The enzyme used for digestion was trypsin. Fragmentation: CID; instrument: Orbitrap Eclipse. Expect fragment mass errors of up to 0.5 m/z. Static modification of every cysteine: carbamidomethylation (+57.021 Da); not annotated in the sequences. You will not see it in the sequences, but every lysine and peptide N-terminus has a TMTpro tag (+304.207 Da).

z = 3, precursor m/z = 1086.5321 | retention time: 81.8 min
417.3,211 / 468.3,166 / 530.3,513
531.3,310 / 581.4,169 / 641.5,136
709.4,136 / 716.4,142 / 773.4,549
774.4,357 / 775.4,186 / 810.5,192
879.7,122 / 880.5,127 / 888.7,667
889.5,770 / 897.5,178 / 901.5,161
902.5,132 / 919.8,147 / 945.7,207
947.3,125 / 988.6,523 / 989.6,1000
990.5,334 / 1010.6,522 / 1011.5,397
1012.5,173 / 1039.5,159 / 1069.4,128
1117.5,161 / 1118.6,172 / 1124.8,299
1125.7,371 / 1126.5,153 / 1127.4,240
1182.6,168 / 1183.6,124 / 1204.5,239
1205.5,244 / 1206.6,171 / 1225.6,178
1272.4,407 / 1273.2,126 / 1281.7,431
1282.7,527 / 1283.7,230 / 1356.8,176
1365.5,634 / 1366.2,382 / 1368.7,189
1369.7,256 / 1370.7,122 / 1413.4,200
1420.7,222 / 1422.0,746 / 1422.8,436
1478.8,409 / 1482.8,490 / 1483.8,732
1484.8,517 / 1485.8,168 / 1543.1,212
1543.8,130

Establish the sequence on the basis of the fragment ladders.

The 3+ precursor ion, m/z 1086.5321, has neutral mass 3256.574 Da.

y ladder, read from the C-terminal end, beginning with water plus a proton (19.018):
y 417.3: +398.3 = residues not identified by this step
y 530.3: +113.0 = L/I
y 716.4: +186.1 = W
y 773.4: +57.0 = G
y 901.5: +128.1 = Q
y 988.6: +87.1 = S
y 1117.5: +128.9 = E
y 1204.5: +87.0 = S
y 1420.7: +216.2 = a gap consistent with D + T, or E + S
From: last y ion; to: whole peptide (MH+); difference: 1836.9 = residues not identified by this step

From the N-terminus, the b series, with one proton (1.007) as its origin:
b1 468.3: +467.3 = Y with the terminal +304.21
b2 581.4: +113.1 = L/I
b3 709.4: +128.0 = Q
b4 810.5: +101.1 = T
b5 897.5: +87.0 = S
b6 1010.6: +113.1 = L/I
b7 1125.7: +115.1 = D
b8 1182.6: +56.9 = G
b9 1281.7: +99.1 = V
b10 1368.7: +87.0 = S
b11 1482.8: +114.1 = N

Across the two ladders, b 1482.8 to the complement of y 1420.7: 355.1 = residues not identified by this step

Result: YLQTSLDGVSN[355.1 Da][216.2 Da]SESQGWL[398.3 Da], incomplete where a mass is shown. Read L as L or I.

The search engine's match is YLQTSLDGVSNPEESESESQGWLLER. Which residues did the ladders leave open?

PEE weighs 355.138, for the gap of 355.1.
SE weighs 216.075, for the gap of 216.2.
LER weighs 398.228, for the gap of 398.3.
Peptide mass: 3256.570 Da (calculated).

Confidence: high, 99%
Peak identities: 417.3 [y3], 468.3 [b1], 530.3 [y4], 581.4 [b2], 641.5 [b9^2+], 709.4 [b3], 716.4 [y5], 773.4 [y6], 774.4 [y6 isotope], 810.5 [b4], 880.5 [b5-17], 888.7 [y15^2+], 897.5 [b5], 901.5 [y7], 919.8 [b14^2+], 945.7 [y16^2+], 988.6 [y8], 1010.6 [b6], 1011.5 [b6 isotope], 1117.5 [y9], 1124.8 [y20^2+], 1125.7 [b7], 1182.6 [b8], 1183.6 [b8 isotope], 1204.5 [y10], 1281.7 [b9], 1368.7 [b10], 1420.7 [y12], 1482.8 [b11]